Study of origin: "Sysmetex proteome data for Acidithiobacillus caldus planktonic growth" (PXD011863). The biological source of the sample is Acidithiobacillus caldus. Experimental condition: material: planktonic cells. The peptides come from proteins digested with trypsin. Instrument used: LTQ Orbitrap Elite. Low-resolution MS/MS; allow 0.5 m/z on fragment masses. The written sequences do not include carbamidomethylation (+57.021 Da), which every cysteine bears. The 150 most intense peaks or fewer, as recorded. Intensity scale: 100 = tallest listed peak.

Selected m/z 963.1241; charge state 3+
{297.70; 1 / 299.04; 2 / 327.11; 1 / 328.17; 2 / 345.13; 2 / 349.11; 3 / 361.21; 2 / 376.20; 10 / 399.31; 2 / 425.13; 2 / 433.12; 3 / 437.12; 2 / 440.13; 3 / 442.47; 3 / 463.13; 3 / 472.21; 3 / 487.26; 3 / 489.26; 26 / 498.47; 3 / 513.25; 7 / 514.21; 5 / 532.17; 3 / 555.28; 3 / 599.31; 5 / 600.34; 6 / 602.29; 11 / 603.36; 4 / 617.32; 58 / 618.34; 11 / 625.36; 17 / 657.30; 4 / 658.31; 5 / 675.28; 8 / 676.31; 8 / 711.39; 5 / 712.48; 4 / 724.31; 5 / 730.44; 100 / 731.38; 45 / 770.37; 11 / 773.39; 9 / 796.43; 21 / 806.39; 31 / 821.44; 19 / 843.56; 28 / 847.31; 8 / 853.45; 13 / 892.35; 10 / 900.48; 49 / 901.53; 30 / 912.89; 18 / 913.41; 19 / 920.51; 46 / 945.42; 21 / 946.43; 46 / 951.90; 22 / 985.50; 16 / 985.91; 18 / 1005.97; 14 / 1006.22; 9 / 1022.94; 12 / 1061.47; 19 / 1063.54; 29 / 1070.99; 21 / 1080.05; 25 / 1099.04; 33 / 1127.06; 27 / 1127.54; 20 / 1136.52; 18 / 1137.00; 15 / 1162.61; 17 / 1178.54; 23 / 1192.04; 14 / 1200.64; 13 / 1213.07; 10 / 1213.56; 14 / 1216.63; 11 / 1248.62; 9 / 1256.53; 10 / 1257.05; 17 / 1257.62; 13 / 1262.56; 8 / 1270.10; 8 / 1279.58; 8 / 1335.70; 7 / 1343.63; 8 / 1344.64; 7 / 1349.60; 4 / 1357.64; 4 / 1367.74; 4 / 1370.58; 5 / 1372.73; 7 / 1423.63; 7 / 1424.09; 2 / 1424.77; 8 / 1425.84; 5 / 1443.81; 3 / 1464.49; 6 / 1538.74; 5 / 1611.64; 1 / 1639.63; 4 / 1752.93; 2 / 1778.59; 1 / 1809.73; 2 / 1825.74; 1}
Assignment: SNFNTQATNRNTDGSTDYGILQINSR, probability 98%
Calculated monoisotopic mass: 2886.3492 Da | From protein: Lysozyme C (LYZ, P00698) | Location: 54-79 | Taxon: Gallus gallus | Measured neutral mass: 2886.350 Da | Cleavage: one end was not made by the enzyme | Order not shown by the fragments: S1-N2, Q6-N11, G14-S15, N24-R26
Fragment matches:
mz,ion
349.11,b3
376.20,y3
463.13,b4
472.21,y4-NH3
489.26,y4
599.31,y5-H2O
600.34,y5-NH3
617.32,y5
618.34,y5 isotope
675.28,b6-NH3 or b12++
730.44,y6
731.38,y6 isotope
770.37,y14++
843.56,y7
847.31,b8-NH3 or y23+++
900.48,y8
901.53,y8 isotope
912.89,b17++
946.43,y17-H2O++
985.50,b18-H2O++
1022.94,b19++
1063.54,y9
1127.06,b21-H2O++
1162.61,y21++
1178.54,y10
1213.56,y22++
1248.62,b11
1257.05,b23++
1262.56,y11-NH3
1270.10,y23++
1279.58,y11
1343.63,y24++
1349.60,b12
1423.63,y13
1464.49,b13
1538.74,y14
1639.63,y15